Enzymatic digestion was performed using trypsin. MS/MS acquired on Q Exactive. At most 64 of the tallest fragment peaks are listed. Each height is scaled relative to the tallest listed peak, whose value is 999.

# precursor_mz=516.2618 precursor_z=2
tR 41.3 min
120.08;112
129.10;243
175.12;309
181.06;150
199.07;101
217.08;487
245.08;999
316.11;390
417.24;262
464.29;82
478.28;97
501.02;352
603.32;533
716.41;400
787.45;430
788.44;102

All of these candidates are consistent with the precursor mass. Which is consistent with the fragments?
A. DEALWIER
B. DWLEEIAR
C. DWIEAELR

It's A: DEALWIER. Per candidate, the matched b and y ions number 7 for A, 1 for B and 2 for C.

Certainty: 0.99
Annotation: {"175.12": "y1", "417.24": "y3", "603.32": "y4", "716.41": "y5", "787.45": "y6", "245.08": "b2", "316.11": "b3", "217.08": "a2"}